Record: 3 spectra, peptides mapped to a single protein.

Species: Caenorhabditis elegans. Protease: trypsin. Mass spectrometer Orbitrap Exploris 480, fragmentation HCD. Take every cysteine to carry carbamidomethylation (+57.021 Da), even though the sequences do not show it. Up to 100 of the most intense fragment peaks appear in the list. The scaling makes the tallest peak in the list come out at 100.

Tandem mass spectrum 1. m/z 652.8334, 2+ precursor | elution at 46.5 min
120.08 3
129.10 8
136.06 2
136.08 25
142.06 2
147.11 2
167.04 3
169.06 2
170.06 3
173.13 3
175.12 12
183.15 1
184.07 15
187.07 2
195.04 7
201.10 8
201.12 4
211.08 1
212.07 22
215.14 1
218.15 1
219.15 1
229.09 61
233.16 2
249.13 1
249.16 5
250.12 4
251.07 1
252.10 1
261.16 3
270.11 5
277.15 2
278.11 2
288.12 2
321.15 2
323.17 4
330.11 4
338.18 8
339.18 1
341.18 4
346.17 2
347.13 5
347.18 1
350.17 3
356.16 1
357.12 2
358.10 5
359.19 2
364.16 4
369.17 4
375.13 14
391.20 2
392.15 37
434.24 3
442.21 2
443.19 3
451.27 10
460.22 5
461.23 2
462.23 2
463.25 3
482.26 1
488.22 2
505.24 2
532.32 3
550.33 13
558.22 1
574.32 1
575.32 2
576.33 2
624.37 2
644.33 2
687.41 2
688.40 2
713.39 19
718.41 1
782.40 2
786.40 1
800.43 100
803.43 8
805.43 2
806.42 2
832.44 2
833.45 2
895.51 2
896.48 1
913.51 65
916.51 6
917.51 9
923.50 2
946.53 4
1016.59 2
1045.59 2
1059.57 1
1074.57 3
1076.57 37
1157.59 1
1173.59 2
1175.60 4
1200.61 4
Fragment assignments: 175.12 is y1 +R, 338.18 is y2 +Y, 451.27 is y3 +L, 550.33 is y4 +V, 713.39 is y5 +Y, 800.43 is y6 +S, 913.51 is y7 +I, 1076.57 is y8 +Y, 229.09 is b2 +NN, 392.15 is b3 +Y, 505.24 is b4 +I, 321.15 is y2-NH3, 434.24 is y3-NH3, 532.32 is y4-H2O, 895.51 is y7-H2O, 896.48 is y7-NH3, 1173.59 is y9-NH3, 211.08 is b2-H2O, 212.07 is b2-NH3, 375.13 is b3-NH3, 488.22 is b4-NH3, 201.10 is a2, 364.16 is a3, 173.13 is internal IS-CO, 201.12 is internal IS, 249.16 is internal YI-CO, 250.12 is internal NY-CO, 277.15 is internal YI, 278.11 is internal NY, 350.17 is internal SYV, 391.20 is internal NYI, 463.25 is internal ISYV, 136.08 is imm. Y
Peptide call: NNYISYVLYR
Match probability: 99%
Other candidates: none

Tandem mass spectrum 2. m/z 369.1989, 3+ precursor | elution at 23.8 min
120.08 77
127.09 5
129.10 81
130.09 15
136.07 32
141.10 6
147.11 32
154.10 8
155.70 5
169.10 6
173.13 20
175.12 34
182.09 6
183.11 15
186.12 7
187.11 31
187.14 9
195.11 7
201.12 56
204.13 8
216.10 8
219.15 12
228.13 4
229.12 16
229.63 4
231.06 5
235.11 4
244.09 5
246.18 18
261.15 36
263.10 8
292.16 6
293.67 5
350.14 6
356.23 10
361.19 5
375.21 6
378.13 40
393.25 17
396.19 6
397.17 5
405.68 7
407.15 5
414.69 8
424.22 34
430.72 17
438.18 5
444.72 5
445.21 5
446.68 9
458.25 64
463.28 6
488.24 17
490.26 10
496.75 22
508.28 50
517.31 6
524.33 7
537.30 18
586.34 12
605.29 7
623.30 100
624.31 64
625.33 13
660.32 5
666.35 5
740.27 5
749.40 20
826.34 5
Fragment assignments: 175.12 is y1 +R, 361.19 is y2 +W, 458.25 is y3 +P, 229.63 is y3(2+), 586.34 is y4 +K, 293.67 is y4(2+), 749.40 is y5 +Y, 375.21 is y5(2+), 496.75 is y7(2+) +NE, 228.13 is b2 +LN, 430.72 is y6-H2O(2+), 488.24 is y7-NH3(2+), 136.07 is imm. Y
Peptide call: LNEYKPWR
Match probability: 99%
Other candidates: none

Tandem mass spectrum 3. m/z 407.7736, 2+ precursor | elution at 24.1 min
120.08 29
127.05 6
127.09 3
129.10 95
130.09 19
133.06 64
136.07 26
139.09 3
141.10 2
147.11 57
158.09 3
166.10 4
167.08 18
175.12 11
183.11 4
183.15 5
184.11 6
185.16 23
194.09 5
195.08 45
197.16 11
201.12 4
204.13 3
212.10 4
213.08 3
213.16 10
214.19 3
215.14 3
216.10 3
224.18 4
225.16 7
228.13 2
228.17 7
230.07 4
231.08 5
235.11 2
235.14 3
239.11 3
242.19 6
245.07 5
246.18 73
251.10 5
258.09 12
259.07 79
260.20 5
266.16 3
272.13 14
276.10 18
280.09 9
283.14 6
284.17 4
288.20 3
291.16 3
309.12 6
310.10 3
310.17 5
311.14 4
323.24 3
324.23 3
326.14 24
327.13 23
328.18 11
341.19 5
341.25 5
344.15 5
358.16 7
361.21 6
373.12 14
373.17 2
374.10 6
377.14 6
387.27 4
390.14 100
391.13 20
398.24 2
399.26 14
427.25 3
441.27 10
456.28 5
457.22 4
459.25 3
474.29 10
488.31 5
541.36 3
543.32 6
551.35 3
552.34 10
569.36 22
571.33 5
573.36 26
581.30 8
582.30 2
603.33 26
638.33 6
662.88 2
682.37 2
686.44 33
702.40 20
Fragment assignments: 147.11 is y1 +K, 246.18 is y2 +V, 361.21 is y3 +D, 474.29 is y4 +L, 573.36 is y5 +V, 686.44 is y6 +L, 242.19 is b2 +KL, 341.25 is b3 +V, 569.36 is b5 +LD, 129.10 is y1-H2O, 130.09 is y1-NH3, 228.17 is y2-H2O, 456.28 is y4-H2O, 224.18 is b2-H2O, 225.16 is b2-NH3, 323.24 is b3-H2O, 324.23 is b3-NH3, 551.35 is b5-H2O, 552.34 is b5-NH3, 214.19 is a2, 399.26 is prec-NH3(2+), 328.18 is internal VLD, 427.25 is internal VLDV, 441.27 is internal LVLD
Peptide call: KLVLDVK
Match probability: 99%
Other candidates: none

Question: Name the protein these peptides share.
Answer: F-box associated domain-containing protein (CELE_T05F1.2, Q9XUR4).

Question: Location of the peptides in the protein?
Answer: LNEYKPWR (35-42), KLVLDVK (106-112), NNYISYVLYR (430-439).

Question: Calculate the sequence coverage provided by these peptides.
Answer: 4% of the sequence (25 out of 579 residues).